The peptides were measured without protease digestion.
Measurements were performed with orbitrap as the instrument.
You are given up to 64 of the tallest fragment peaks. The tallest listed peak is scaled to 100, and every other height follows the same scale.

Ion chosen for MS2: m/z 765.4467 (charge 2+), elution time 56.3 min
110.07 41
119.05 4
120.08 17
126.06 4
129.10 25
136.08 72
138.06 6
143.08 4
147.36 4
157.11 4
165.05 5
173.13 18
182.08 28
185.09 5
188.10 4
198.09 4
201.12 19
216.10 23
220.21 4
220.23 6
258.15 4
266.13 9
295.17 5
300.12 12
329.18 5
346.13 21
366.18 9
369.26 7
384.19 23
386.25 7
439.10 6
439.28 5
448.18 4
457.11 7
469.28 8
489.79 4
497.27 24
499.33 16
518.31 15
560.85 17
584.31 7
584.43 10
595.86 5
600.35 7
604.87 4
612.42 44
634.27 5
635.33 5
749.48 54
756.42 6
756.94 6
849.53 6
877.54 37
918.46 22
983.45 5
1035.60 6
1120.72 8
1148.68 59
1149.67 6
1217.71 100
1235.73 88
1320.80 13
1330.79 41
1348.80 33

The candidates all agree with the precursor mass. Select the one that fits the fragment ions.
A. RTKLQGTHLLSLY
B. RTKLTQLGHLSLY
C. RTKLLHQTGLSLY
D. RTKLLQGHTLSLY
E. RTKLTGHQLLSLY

(C)

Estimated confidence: 99%
Fragment assignments: 1217.71: b11-18, 1235.73: b11, 136.08: immonium Y, 1148.68: b10, 749.48: b6, 612.42: b5, 110.07: immonium H, 1330.79: b12-18, 877.54: b7, 1348.80: b12, 182.08: y1, 918.46: y8, 201.12: int(LS), 173.13: int(LS-28), 499.33: b4, 518.31: b9^2, 584.43: a5, 266.13: int(HQ), 386.25: b3, 756.94: prec-17^2, 756.42: prec-18^2, 1035.60: b9, 295.17: y2, 439.28: b7^2, 635.33: y6-18, 489.79: b8^2